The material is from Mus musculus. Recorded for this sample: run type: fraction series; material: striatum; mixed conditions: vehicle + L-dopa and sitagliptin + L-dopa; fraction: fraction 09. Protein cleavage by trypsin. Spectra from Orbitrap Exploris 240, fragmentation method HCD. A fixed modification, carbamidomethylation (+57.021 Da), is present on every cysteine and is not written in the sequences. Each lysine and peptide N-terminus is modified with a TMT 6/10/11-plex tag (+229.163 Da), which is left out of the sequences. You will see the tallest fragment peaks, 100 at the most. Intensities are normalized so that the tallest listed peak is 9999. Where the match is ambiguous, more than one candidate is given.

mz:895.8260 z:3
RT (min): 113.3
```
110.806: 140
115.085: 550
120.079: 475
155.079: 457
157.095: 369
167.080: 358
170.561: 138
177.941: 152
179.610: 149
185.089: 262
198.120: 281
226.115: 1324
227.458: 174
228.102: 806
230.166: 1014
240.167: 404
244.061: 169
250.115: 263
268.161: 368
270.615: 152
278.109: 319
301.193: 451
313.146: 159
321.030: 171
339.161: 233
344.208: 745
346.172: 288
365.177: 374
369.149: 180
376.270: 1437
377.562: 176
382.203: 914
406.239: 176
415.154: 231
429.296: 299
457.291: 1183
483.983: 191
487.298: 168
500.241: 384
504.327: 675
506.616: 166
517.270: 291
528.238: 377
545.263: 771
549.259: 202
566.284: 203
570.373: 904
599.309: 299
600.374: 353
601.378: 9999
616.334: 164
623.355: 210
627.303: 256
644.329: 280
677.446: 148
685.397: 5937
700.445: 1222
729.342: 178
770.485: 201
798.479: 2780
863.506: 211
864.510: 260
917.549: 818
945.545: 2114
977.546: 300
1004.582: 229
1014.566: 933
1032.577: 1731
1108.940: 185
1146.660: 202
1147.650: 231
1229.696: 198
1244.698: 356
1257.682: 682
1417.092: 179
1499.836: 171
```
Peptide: NLLDLFSPQPSPGLNYVPQK
How sure: 0.99
Modified residues: only the fixed ones
Elemental formula: C119[13C]8H199N27[15N]2O34
Intensity explained: 83%
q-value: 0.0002
Order not shown by the fragments: P8-Q9, P10-S11, G13-L14
Peak assignments: immonium F at 120.079; internal PG at 155.079; internal SP-CO at 157.095; internal SP-H2O at 167.080; internal SP at 185.089; internal PQ-CO at 198.120; internal PQ at 226.115; tag ion at 230.166; internal NY-CO at 250.115; internal PGL at 268.161; internal NY at 278.109; y3(2+) at 301.193; internal SPQ at 313.146; internal PSPG at 339.161; b1 at 344.208; y1 at 376.270; internal PGLN at 382.203; a2 at 429.296; b2 at 457.291; y2-NH3 at 487.298; y2 at 504.327; internal PGLNY at 545.263; internal PSPGLN at 566.284; b3 at 570.373; y3 at 601.378; internal PGLNYV at 644.329; b4 at 685.397; y4 at 700.445; a5 at 770.485; b5 at 798.479; y5 at 863.506; a6 at 917.549; b6 at 945.545; y6 at 977.546; a7 at 1004.582; b7-H2O at 1014.566; b7 at 1032.577; y8 at 1147.650; a9 at 1229.696; y9 at 1244.698; b9 at 1257.682